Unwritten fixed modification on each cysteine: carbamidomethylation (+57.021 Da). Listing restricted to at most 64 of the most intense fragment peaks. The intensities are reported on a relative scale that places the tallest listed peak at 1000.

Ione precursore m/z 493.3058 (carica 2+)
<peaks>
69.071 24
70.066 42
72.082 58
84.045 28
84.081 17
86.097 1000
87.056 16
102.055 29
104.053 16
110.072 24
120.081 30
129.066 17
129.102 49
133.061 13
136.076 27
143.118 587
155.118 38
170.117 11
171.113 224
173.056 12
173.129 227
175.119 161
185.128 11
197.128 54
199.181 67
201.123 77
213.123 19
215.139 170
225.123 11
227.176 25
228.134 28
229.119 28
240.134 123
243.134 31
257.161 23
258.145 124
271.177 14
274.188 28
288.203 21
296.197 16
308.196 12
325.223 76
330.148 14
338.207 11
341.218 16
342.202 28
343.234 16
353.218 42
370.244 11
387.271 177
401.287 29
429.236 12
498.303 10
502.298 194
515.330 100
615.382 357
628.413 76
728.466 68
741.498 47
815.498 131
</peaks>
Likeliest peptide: GLSIIDLVR
Confidence: high, 99%
Theoretical neutral mass: 984.5968 Da
Mass error: +0.3 ppm
Backbone bonds with an ion: 7 of 8
Precursor neutral mass: 984.597 Da
Order not fixed by the main ion series: G1-L2
Ion assignments:
- immonium L/I, 86.097
- a2+, 143.118
- y5+, 615.382
- int. LS-CO, 173.129
- b2+, 171.113
- y4+, 502.298
- y3+, 387.271
- y1+, 175.119
- y7+, 815.498
- b3+, 258.145
- b3-H2O+, 240.134
- int. LS, 201.123
- y6+, 728.466
- int. II-CO, 199.181
- immonium V, 72.082
- b4-H2O+, 353.218
- int. ID, 229.119
- y2+, 274.188
- int. IID, 342.202
- int. II, 227.176
- y2-NH3+, 257.161
- int. SIID, 429.236
- y5++, 308.196
- y3-NH3+, 370.244

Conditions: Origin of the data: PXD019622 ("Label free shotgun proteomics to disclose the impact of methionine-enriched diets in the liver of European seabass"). The sample was taken from Dicentrarchus labrax. Conditions of this sample: material: liver; time: 85 days of feeding. Enzyme: trypsin. Acquisition was done on Q Exactive.